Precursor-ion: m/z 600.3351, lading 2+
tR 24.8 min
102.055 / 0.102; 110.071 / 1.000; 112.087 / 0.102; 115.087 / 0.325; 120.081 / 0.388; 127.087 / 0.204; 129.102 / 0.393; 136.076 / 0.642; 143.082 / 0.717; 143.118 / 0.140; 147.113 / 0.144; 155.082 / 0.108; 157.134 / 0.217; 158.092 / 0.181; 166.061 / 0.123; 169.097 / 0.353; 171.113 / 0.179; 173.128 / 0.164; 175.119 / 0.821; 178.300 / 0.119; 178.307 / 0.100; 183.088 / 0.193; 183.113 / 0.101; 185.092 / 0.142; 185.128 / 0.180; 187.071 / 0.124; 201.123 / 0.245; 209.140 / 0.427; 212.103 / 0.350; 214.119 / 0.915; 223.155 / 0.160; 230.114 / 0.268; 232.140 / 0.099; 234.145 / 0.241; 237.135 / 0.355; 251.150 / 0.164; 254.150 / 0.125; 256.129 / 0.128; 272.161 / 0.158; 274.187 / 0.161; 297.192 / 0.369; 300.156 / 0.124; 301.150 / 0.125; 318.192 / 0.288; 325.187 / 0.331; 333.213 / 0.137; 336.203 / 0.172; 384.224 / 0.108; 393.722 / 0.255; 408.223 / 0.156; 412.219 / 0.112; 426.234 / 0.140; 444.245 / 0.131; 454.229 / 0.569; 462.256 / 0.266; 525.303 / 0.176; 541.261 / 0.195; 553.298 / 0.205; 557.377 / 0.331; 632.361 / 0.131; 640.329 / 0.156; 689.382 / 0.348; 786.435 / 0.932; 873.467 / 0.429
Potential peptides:
* AAALSPGGIEVSK (prob. 99%)
Modified residues: none | Molecular formula: C52H90N14O18 | Precursor error: -0.1 ppm | Explained intensity: 42% | Cleavages seen: 10 of 12 | Protein's organism: Scylla paramamosain | Observed mass: 1198.656 Da
What each peak is: 786.435: y8, 214.119: b3, 143.082: b2, 454.229: int. PGGIE, 873.467: y9, 129.102: y1-H2O, 212.103: int. PGG, 689.382: y7, 325.187: int. PGGI, 115.087: a2, 462.256: y4, 393.722: y8++, 234.145: y2, 553.298: int. PGGIEV, 272.161: int. ALS, 147.113: y1, 333.213: y3, 444.245: y4-H2O, 632.361: y6, 254.150: int. ALS-H2O, 300.156: int. GIE, 102.055: imm(E)

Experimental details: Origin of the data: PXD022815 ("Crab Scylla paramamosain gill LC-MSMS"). Origin (species): Scylla paramamosain. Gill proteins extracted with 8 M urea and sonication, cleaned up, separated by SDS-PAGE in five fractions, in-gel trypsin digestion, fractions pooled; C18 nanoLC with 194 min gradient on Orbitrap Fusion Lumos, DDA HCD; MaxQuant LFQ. The peptides come from proteins digested with trypsin. Which instrument and fragmentation? Orbitrap Fusion Lumos and HCD.